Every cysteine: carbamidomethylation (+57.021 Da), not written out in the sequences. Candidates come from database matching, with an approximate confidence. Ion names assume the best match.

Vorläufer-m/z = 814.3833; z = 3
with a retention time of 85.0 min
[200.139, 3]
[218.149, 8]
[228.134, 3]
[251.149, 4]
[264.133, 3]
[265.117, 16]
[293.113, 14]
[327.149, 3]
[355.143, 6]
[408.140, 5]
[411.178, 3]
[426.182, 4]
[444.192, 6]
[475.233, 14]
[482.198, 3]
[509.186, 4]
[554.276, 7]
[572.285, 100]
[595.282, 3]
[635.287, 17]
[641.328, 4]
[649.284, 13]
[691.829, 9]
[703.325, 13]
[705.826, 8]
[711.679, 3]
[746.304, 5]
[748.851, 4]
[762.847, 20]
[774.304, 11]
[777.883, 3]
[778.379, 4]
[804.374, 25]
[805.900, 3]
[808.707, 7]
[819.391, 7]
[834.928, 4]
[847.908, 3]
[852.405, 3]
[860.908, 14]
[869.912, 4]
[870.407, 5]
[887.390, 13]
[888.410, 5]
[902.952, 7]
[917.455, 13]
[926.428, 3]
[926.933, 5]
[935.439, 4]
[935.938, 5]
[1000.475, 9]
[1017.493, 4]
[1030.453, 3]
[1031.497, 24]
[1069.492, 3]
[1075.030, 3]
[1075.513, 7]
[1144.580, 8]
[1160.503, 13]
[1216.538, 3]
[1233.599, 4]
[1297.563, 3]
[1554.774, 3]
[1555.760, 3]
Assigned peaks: 572.285 is y5+, 804.374 is y7+, 1031.497 is y9+, 762.847 is b12++, 265.117 is a2+, 293.113 is b2+, 475.233 is y4+, 860.908 is b14-H2O++, 1160.503 is b9+, 649.284 is b10++, 887.390 is b7+, 703.325 is y6+, 917.455 is y8+, 774.304 is b6+, 1000.475 is b8+, 705.826 is b11++, 1144.580 is y10+, 218.149 is y2+, 902.952 is y15++, 819.391 is b13++, 808.707 is precursor-NH3+++, 444.192 is b7++, 355.143 is PPC internal, 935.938 is b15++ iso1, 870.407 is b14++ iso1, 746.304 is a6+, 408.140 is b3+, 926.933 is b15-H2O++ iso1, 426.182 is PPCA internal, 935.439 is b15++, 869.912 is b14++, 641.328 is y11++, 778.379 is y13++ iso1, 251.149 is HI internal, 509.186 is b4+, 228.134 is LN internal, 200.139 is y2-H2O+, 1297.563 is b10+, 411.178 is LCH internal, 777.883 is y13++, 482.198 is DTQH internal, 926.428 is b15-H2O++, 1075.030 is y18++, 1554.774 is y13+
Suggested sequence: YEDTQHILCHLNITMPPCAK (0.99)
PTMs: only the fixed ones | Formula: C105H165N29O32S3 | Theoretical neutral mass: 2440.1338 Da | Error: -2.3 ppm | Bonds covered: 16 of 19 | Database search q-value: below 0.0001 | Observed mass: 2440.128 Da | Stretches of unproven order: Y1-E2, P17-C18, A19-K20

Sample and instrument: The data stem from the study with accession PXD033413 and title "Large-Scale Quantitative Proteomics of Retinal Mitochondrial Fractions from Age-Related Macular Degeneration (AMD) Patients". Taxonomy: Homo sapiens. The sample: material: retinal pigment epithelium, organelle-enriched fraction; clinical group: early AMD (Minnesota Grading System stage 2). enzyme=trypsin. The mass spectrometer was Orbitrap Fusion Lumos.